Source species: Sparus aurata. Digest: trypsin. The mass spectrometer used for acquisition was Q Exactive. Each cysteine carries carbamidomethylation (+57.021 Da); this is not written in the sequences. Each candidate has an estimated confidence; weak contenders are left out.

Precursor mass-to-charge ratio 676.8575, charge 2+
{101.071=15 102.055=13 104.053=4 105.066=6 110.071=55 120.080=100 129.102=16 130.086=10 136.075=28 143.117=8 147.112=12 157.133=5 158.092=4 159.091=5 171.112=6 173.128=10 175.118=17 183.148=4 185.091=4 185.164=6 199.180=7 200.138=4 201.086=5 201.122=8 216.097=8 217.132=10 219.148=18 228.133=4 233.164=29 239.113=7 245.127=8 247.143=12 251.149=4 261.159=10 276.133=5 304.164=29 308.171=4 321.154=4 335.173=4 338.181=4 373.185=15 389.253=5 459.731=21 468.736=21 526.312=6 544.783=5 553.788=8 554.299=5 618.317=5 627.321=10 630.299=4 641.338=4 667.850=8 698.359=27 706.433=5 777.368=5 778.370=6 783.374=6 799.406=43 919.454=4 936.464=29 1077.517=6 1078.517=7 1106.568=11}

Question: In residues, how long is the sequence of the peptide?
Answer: 12 residues long.

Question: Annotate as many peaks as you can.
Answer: 110.071: H immonium; 120.080: F immonium; 136.075: Y immonium; 143.117: internal GL-CO; 158.092: y1-NH3; 171.112: internal GL; 175.118: y1; 216.097: internal TGG; 219.148: a2; 239.113: internal HT; 247.143: b2; 251.149: internal LH; 304.164: b3; 308.171: internal GLH; 321.154: y2-NH3; 338.181: y2; 459.731: y8-H2O 2+; 468.736: y8 2+; 544.783: y10-H2O 2+; 553.788: y10 2+; 618.317: y11-H2O 2+; 627.321: y11 2+; 641.338: y5; 667.850: parent-H2O 2+; 698.359: y6; 799.406: y7; 936.464: y8; 1106.568: y10

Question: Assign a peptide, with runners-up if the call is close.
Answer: VFGLHTGGFVYR - firm, 99%

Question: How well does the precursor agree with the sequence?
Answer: Referenced to the computed m/z of 676.8591, the error is -2.4 ppm.

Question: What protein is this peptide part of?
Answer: Serine protease (A0A671UG54), residues 535 to 546 (other genes whose proteins hold it: 1).

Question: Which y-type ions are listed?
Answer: y1, y2, y5, y6, y7, y8, y10 and y11.

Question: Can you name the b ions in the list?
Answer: b2 and b3.